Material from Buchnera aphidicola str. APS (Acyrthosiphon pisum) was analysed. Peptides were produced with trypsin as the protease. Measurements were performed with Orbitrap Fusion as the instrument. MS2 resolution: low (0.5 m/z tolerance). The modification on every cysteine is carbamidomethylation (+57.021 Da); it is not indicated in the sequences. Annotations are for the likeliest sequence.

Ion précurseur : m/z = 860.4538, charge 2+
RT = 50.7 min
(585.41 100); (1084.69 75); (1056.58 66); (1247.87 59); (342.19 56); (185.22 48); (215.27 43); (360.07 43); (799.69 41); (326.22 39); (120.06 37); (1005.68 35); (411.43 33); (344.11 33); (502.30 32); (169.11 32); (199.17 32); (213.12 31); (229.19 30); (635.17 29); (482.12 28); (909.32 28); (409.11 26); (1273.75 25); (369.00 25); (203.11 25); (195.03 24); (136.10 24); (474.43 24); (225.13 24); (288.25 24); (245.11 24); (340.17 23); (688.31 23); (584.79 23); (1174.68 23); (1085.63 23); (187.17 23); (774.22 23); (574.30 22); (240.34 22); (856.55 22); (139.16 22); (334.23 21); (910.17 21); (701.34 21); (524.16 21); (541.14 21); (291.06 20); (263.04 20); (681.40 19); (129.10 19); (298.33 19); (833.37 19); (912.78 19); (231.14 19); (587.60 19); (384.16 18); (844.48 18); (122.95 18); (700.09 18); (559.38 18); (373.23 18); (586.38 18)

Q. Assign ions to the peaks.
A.
y1-H2O: 129.10
imm Y: 136.10
a2: 203.11
b2-H2O: 213.12
b2: 231.14
b3-H2O: 342.19
b3: 360.07
y3: 373.23
y5: 585.41
y5 isotope: 586.38
y7: 799.69
y8: 912.78
y10: 1084.69
y10 isotope: 1085.63
y11: 1247.87

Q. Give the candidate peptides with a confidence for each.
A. ETEIYGDITLPDLLK (confidence 99%)

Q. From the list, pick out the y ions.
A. y3, y5, y7, y8, y10 and y11.

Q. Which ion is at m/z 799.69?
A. The ion y7 gives the peak at m/z 799.69; it corresponds to the last 7 residues (TLPDLLK), charge 1+.

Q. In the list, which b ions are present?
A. b2 and b3.

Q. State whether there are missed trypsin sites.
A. No.